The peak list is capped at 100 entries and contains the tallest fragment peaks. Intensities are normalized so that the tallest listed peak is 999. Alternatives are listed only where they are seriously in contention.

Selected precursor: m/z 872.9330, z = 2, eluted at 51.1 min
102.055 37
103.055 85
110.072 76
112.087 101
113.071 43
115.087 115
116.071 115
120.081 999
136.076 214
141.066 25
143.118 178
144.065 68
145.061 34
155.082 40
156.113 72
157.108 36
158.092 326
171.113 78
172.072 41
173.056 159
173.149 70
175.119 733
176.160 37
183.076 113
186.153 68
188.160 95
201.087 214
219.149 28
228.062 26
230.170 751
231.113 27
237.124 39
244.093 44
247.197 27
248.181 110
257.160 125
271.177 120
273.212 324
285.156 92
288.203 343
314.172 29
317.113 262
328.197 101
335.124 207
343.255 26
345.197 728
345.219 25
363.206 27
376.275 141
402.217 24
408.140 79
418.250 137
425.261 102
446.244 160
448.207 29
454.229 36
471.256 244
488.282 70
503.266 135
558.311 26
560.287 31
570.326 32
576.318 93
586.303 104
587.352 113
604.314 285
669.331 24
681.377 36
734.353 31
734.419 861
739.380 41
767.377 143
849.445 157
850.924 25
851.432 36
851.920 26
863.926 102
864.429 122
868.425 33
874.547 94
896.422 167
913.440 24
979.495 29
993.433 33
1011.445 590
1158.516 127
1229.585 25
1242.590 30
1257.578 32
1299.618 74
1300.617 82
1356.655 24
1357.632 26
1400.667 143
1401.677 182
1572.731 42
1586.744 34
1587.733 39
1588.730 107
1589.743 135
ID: (tmt)-DTGTYEDFVE(me)GLR
Estimated confidence: fairly confident
PTMs: a TMT 6/10/11-plex tag on the N-terminus and methylation on E10
Explained intensity: 70%
Measured neutral mass: 1743.851 Da
Residues whose order the peaks leave open: E10-G11
Peaks accounted for: immonium E 102.055; immonium R-NH3 112.087; immonium F 120.081; immonium Y 136.076; int(GL-CO) 143.118; y1-H2O 157.108; y1-NH3 158.092; int(GL) 171.113; y1 175.119; int(E(me)G-H2O) 183.076; int(E(me)G) 201.087; tag ion 230.170; y2-NH3 271.177; y2 288.203; int(E(me)GL) 314.172; y3-NH3 328.197; b1 345.197; int(YED) 408.140; a2 418.250; b2 446.244; y4-NH3 471.256; y4 488.282; b3 503.266; y5-NH3 570.326; a4 576.318; b4-H2O 586.303; y5 587.352; b4 604.314; y6 734.419; a5 739.380; b5 767.377; y7 849.445; precursor-H2O²⁺ 863.926; precursor-H2O²⁺ iso1 864.429; a6 868.425; b6 896.422; b7-H2O 993.433; b7 1011.445; b8 1158.516; a9 1229.585; y10 1242.590; b9 1257.578; y11 1299.618; y11 iso1 1300.617

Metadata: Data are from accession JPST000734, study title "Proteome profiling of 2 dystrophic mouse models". The biological material was derived from Mus musculus. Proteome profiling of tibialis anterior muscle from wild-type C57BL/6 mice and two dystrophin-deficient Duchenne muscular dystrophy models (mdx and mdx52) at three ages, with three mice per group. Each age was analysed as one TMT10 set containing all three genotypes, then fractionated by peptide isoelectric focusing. Protein digestion was performed with trypsin. Setup: Q Exactive, HCD.